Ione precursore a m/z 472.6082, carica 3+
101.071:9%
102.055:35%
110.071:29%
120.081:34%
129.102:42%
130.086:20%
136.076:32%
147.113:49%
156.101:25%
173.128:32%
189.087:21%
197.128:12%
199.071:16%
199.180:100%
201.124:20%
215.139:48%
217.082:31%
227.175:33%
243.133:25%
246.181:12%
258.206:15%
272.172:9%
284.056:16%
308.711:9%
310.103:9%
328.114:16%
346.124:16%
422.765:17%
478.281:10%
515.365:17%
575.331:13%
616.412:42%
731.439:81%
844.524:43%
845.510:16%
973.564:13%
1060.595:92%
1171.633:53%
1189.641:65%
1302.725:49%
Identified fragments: 147.113 is y1; 246.181 is y2; 515.365 is y4; 616.412 is y5; 308.711 is y5++; 731.439 is y6; 844.524 is y7; 422.765 is y7++; 973.564 is y8; 1060.595 is y9; 1189.641 is y10; 1302.725 is y11; 227.175 is b2; 129.102 is y1-H2O; 130.086 is y1-NH3; 478.281 is y8-H2O++; 1171.633 is y10-H2O; 199.180 is a2; 189.087 is int ES-CO; 197.128 is int TL-H2O; 199.071 is int ES-H2O; 215.139 is int TL; 217.082 is int ES; 243.133 is int LE; 328.114 is int ESE-H2O; 346.124 is int ESE; 102.055 is imm. E
Candidate: ILESELDTLRVK, 99%
Chemical formula: C62H110N16O21
Monoisotopic mass: 1414.8031 Da
Error: -0.3 ppm
Bonds covered: 10 of 11
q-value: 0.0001
Protein match: Periplakin isoform X1 (ppl, A0AC58IPA3)
Protein positions: 974-985
Protein's organism: Danio rerio
Observed mass: 1414.803 Da
Residues whose order the peaks leave open: L9-R10

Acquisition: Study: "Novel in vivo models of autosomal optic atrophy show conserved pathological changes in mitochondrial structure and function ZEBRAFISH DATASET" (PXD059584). The sample was obtained from Danio rerio. Recorded for this sample: material: larval heads. Cleaved with trypsin. Instrument for these spectra: Q Exactive. These are deconvoluted peaks, so an ion of higher charge, the precursor included, can appear at its 1+ m/z.